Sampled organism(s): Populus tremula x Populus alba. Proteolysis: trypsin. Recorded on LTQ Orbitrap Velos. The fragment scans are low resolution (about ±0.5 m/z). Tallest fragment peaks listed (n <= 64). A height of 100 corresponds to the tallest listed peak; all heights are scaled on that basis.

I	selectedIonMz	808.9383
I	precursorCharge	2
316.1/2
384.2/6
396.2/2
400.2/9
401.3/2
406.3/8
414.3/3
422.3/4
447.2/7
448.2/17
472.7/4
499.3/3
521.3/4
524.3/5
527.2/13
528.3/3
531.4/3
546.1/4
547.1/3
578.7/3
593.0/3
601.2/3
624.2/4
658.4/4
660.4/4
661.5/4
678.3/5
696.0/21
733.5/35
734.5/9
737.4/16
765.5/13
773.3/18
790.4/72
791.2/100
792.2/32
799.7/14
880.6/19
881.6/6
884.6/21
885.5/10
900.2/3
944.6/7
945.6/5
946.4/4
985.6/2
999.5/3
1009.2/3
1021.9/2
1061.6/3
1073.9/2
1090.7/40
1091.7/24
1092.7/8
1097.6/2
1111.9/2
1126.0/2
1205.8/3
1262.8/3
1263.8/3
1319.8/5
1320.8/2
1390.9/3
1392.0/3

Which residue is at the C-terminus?
K, that is, lysine.

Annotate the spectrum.
* 384.2 = a5
* 499.3 = a6
* 521.3 = y4
* 527.2 = b6
* 528.3 = b6 M+1
* 546.1 = y9++
* 660.4 = y12++
* 696.0 = y13++
* 733.5 = y6
* 734.5 = y6 M+1
* 737.4 = b8
* 799.7 = prec-H2O++
* 880.6 = y7
* 881.6 = y7 M+1
* 884.6 = b9
* 885.5 = b9 M+1
* 1090.7 = y9
* 1091.7 = y9 M+1
* 1205.8 = y10
* 1262.8 = y11
* 1263.8 = y11 M+1
* 1319.8 = y12
* 1320.8 = y12 M+1
* 1390.9 = y13
* 1392.0 = y13 M+1

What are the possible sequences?
LLAGGDPIFPDNLFK (prob. 99%)

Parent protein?
Thioredoxin domain-containing protein (POPTR_013G007800, A0A2K1XYZ4, Populus trichocarpa), residues 813 to 827; number of other genes with the same peptide: 2.